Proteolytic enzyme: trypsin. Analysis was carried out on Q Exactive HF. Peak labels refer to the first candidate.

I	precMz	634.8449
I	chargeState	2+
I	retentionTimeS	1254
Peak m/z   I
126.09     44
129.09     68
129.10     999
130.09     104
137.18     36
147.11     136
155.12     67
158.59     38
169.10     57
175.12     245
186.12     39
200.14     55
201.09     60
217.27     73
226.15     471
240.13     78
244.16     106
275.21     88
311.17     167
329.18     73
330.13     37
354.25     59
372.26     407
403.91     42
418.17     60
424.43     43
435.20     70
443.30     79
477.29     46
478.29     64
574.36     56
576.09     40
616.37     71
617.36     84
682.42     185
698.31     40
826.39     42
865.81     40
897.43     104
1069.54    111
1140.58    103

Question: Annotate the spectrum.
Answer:
y1 +K: 147.11
y2 +K: 275.21
y3 +P: 372.26
y4 +A: 443.30
y7 +PAA: 682.42
y10 +EEE: 1069.54
y11 +A: 1140.58
b2 +KA: 200.14
b3 +E: 329.18
b8: 826.39
b9 +A: 897.43
y1-18: 129.10
y1-17: 130.09
y3-18: 354.25
b3-18: 311.17
internal PAA: 240.13

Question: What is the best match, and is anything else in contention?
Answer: KAEEEPAAAPKK
Match probability: 0.99

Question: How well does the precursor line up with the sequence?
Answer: A theoretical m/z of 634.8459 puts the error at -1.6 ppm.